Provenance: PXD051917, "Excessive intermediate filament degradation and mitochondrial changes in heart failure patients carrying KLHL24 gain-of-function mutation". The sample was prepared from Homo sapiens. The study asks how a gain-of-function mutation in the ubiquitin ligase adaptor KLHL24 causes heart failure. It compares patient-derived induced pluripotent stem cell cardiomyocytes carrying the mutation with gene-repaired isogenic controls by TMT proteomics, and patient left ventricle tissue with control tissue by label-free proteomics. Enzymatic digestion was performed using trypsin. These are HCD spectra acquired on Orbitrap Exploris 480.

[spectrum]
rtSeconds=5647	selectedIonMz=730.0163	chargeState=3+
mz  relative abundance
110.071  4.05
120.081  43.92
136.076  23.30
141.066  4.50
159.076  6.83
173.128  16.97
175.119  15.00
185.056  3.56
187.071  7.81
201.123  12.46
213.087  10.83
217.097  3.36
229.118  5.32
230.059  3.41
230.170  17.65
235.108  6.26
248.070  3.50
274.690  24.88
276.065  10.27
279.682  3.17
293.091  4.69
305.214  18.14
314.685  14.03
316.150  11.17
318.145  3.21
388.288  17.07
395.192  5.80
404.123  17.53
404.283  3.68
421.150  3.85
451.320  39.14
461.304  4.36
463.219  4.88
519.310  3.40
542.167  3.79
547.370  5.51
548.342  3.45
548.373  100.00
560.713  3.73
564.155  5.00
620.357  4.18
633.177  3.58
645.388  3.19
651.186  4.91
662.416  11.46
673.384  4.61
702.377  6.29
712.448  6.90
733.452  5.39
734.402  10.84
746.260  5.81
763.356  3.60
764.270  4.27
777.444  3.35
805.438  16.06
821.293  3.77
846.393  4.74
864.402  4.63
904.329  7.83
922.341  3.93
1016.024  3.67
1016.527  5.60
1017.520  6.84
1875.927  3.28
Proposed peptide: C[+57.0215]DQC[+57.0215]SLGTFSLDAANPK[+304.2071]
How sure: firm, 99%
Modifications: carbamidomethylation on C1, carbamidomethylation on C4 and a TMTpro tag on K17
Chemical formula: C85[13C]7H147N23[15N]2O32S2
Precursor mass error: +0.4 ppm
Matched intensity: 62%
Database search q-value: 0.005
Neutral mass: 2187.027 Da
Stretches of unproven order: C1-D2, F9-A13
Assigned peaks: 451.320 = y1 | 548.373 = y2 | 274.690 = y2++ | 662.416 = y3 | 733.452 = y4 | 276.065 = b2 | 404.123 = b3 | 564.155 = b4 | 651.186 = b5 | 764.270 = b6 | 821.293 = b7 | 922.341 = b8 | 645.388 = y3-NH3 | 633.177 = b5-H2O | 746.260 = b6-H2O | 904.329 = b8-H2O | 248.070 = a2 | 141.066 = internal-GT-H2O | 159.076 = internal-GT | 173.128 = internal-SL-CO | 187.071 = internal-DA | 201.123 = internal-SL | 217.097 = internal-FS-H2O | 229.118 = internal-LD | 235.108 = internal-FS | 316.150 = internal-SLD | 463.219 = internal-FSLD | 120.081 = imm(F) | 305.214 = whole tag